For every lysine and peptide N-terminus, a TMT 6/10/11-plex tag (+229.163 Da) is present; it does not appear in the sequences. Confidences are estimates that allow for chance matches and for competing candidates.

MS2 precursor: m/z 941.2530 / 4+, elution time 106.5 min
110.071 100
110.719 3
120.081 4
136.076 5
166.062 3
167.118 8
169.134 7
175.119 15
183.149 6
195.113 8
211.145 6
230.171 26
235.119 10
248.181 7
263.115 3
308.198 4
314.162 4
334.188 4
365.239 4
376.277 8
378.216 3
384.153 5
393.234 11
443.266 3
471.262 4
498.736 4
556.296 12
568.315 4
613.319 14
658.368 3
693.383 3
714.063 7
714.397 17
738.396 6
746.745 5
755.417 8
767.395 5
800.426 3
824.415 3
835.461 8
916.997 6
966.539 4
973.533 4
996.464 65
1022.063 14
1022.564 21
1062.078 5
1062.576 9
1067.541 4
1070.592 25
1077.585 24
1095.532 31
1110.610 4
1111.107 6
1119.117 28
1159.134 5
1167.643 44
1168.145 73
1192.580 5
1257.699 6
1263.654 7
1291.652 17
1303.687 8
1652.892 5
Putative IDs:
  YYGPGGGDVPVHPPPPLYPLRPEPPQPPISWR - very high
Bonds covered: 21 of 31; Protein: BAG family molecular chaperone regulator 4 (BAG4, O95429); Position in protein: 20-51; Organism: Homo sapiens; Measured neutral mass: 3760.983 Da
Peak assignments:
m/z 110.071: imm H
m/z 1168.145: y20(2+)+i
m/z 996.464: b8
m/z 1167.643: y20(2+)
m/z 1095.532: b9
m/z 1119.117: y19(2+)
m/z 230.171: whole tag
m/z 1070.592: y18(2+)
m/z 1077.585: y9
m/z 1022.564: y17(2+)+i
m/z 714.397: y18(3+)+i
m/z 1291.652: b11
m/z 175.119: y1
m/z 1022.063: y17(2+)
m/z 613.319: b3
m/z 556.296: b2
m/z 393.234: b1
m/z 235.119: int(HP)
m/z 1062.576: y18-NH3(2+)+i
m/z 755.417: y6
m/z 835.461: y14(2+)
m/z 167.118: int(PP-CO)
m/z 195.113: int(PP)
m/z 1303.687: y11
m/z 1263.654: a11
m/z 714.063: y18(3+)
m/z 1111.107: y19-NH3(2+)+i
m/z 738.396: y6-NH3
m/z 916.997: y15(2+)
m/z 183.149: int(PL-CO)
m/z 211.145: int(PL)
m/z 1192.580: b10
m/z 136.076: imm Y
m/z 384.153: int(PGGGD)
m/z 1652.892: y14-NH3
m/z 1062.078: y18-NH3(2+)
m/z 1159.134: y20-NH3(2+)
m/z 767.395: b5
m/z 471.262: int(PPLY)
m/z 568.315: int(PPPLY)
m/z 365.239: a1
m/z 1067.541: a9
m/z 334.188: int(PVH)
m/z 973.533: y16(2+)
m/z 308.198: int(PPL)
m/z 1110.610: y19-NH3(2+)
m/z 378.216: y6(2+)
m/z 658.368: y5
m/z 824.415: b6

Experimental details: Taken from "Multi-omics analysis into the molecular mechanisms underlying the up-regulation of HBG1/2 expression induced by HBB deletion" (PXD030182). The sample was taken from Homo sapiens. Experimental condition: strain: HUDEP2; material: cells; mixed conditions: wild type and HBB knockout. enzyme=trypsin. Acquisition details: instrument LTQ Orbitrap, fragmentation HCD.